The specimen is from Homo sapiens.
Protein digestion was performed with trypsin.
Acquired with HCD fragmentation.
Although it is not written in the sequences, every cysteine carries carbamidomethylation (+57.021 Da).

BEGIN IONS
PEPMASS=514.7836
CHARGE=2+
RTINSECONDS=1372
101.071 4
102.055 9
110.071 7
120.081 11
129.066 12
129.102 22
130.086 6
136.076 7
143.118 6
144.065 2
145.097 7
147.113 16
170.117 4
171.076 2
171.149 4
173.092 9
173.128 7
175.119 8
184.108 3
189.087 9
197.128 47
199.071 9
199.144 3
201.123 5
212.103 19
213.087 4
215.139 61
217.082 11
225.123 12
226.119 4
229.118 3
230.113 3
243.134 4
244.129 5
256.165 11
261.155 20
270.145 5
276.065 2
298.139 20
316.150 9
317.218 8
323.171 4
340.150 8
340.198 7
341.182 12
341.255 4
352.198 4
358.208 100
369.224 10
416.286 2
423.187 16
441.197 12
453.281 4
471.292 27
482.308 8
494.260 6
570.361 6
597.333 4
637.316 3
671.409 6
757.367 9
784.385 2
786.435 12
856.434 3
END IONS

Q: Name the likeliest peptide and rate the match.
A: EIDTVLPNK
Certainty: 0.99

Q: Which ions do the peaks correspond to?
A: 102.055 a(1) | 129.102 y(1)-H2O | 130.086 y(1)-NH3 | 147.113 y(1) | 173.128 int(TV-CO) | 184.108 int(PN-CO) | 189.087 int(DT-CO) | 199.071 int(DT-H2O) | 201.123 int(TV) | 212.103 int(PN) | 215.139 a(2) | 217.082 int(DT) | 225.123 b(2)-H2O | 229.118 int(ID) | 243.134 b(2) | 244.129 y(2)-NH3 | 261.155 y(2) | 298.139 int(DTV-H2O) | 316.150 int(DTV) | 340.150 b(3)-H2O | 340.198 y(3)-H2O | 341.182 y(3)-NH3 | 358.208 y(3) | 441.197 b(4)-H2O | 453.281 y(4)-H2O | 471.292 y(4) | 570.361 y(5) | 671.409 y(6) | 786.435 y(7)

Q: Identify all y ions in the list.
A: y1, y2, y3, y4, y5, y6 and y7.

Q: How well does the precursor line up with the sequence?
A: Against the calculated m/z of 514.7848, the error is -2.3 ppm.

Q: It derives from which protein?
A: Cytochrome P450 3A7 (CYP3A7, P24462), residues 334 to 342.